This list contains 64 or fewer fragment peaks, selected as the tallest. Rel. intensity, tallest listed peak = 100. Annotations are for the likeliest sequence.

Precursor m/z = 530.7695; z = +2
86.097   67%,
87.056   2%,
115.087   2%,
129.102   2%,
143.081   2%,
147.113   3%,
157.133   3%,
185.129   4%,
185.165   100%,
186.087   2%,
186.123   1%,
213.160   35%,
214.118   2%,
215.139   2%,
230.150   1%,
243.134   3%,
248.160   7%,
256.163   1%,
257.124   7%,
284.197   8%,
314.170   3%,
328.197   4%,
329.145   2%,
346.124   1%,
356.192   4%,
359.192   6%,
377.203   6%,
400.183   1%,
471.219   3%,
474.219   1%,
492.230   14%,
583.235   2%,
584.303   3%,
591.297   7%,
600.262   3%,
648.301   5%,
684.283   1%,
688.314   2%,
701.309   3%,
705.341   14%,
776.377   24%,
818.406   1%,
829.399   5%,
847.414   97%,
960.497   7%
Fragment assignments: none
What it could be: not identified
Neutral mass: 1059.524 Da

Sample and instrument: This sample is of Nitrososphaera viennensis EN76 origin. Sample details: strain: EN76; material: membrane fraction; medium: freshwater medium with ammonium chloride and pyruvate; setting: continuous bioreactor culture; extract: n-dodecyl-beta-D-maltoside solubilised membrane proteins, gel bands. Proteolysis was carried out with trypsin. The instrument in this experiment was Q Exactive HF. Fragments with a clear isotope pattern were recalculated as singly charged ions.